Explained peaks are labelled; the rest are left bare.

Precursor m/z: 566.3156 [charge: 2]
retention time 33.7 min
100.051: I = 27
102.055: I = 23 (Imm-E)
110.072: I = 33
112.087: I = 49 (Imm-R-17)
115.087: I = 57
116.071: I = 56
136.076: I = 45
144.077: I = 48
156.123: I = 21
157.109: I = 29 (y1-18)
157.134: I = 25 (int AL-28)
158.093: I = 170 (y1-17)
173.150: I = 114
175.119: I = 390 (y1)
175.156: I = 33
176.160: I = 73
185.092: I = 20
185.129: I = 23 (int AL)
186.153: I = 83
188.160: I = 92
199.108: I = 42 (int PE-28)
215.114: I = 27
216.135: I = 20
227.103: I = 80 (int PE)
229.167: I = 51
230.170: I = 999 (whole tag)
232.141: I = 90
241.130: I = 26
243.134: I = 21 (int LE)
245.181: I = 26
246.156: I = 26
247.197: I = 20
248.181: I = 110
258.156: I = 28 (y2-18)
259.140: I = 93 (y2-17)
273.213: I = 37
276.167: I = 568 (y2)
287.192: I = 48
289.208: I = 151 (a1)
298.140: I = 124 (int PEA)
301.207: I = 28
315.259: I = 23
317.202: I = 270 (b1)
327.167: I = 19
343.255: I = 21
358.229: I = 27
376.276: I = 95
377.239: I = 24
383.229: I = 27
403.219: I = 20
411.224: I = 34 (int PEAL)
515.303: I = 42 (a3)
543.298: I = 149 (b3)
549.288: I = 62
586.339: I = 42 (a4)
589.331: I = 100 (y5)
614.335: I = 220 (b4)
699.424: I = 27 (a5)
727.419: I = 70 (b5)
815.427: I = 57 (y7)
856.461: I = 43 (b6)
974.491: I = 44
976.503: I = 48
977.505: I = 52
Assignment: [TMT6plex]-SPEALETR
How sure: 99%
PTMs: a TMT 6/10/11-plex tag on the N-terminus
Share of listed intensity explained: 70%
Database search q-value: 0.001
From protein: Putative 3-hydroxyacyl-CoA dehydrogenase (EMIHUDRAFT_440242, R1FG06)
Order taken from the database: P2-E3

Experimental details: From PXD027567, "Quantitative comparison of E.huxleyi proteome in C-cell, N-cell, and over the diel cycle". The sample was sourced from Emiliania huxleyi. Proteins were digested with trypsin. Instrument and fragmentation method: Q Exactive HF, HCD.